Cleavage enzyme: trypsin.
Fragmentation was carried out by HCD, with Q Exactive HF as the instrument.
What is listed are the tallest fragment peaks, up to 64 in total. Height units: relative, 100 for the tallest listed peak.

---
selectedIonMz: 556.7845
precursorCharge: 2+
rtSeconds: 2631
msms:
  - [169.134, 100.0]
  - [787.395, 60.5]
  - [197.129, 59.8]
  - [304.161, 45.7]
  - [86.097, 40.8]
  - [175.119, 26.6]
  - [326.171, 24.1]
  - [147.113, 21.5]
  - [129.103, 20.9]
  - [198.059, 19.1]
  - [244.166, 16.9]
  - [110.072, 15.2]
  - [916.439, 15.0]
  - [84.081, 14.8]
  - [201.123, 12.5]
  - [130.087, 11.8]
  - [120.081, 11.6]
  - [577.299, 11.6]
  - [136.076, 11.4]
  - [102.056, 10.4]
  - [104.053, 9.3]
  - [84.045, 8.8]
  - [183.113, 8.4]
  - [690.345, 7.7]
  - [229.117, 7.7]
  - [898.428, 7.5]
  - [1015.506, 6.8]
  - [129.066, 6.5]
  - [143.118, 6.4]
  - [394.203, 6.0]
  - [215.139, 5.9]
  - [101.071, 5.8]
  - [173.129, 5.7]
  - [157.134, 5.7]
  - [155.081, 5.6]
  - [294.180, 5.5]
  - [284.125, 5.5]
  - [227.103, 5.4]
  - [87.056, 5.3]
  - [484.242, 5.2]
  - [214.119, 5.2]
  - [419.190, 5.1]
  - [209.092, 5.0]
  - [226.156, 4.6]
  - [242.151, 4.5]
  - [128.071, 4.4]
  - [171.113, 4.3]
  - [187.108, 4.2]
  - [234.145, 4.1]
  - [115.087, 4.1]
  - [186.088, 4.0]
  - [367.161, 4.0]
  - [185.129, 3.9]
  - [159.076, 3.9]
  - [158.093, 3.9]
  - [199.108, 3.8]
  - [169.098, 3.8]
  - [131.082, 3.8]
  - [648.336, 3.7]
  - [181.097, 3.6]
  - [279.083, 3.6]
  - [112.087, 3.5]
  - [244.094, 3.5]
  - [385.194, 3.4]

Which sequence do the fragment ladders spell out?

With a charge of 2+, the precursor at m/z 556.7845 amounts to 1111.554 Da as a neutral molecule.

Reading from the C-terminal end, the y series starts at water plus a proton (19.018):
y1 175.119: +156.101 = R
y2 304.161: +129.042 = E
y3 419.190: +115.029 = D
y 690.345: +271.155 = residues not identified by this step
y 787.395: +97.050 = P
y 916.439: +129.044 = E
y 1015.506: +99.067 = V
End of the y ladder to MH+: 97.06 = P

Reading the b ions from the N-terminus, with a proton (1.007) as the start:
b2 197.129: +196.122 = a mass that would fit P + V
b3 326.171: +129.042 = E

From these steps alone: PVEP[gap 271.155]DER.

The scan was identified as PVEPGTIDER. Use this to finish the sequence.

- GTI: calculated 271.153, observed 271.155
The whole peptide comes to 1111.551 Da, against 1111.554 measured.

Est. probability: 0.99
Matched peaks: {"175.12": "y1", "304.16": "y2", "419.19": "y3", "690.35": "y6", "787.40": "y7", "394.20": "y7++", "916.44": "y8", "1015.51": "y9", "197.13": "b2", "326.17": "b3", "158.09": "y1-NH3", "385.19": "y7-H2O++", "898.43": "y8-H2O", "169.13": "a2", "131.08": "int. GT-CO", "155.08": "int. PG", "159.08": "int. GT", "199.11": "int. EP-CO", "201.12": "int. VE-CO", "209.09": "int. EP-H2O", "215.14": "int. TI", "227.10": "int. EP", "229.12": "int. VE", "284.13": "int. EPG", "484.24": "int. PGTID", "84.05": "imm. E-H2O", "86.10": "imm. L/I", "102.06": "imm. E", "112.09": "imm. R-NH3"}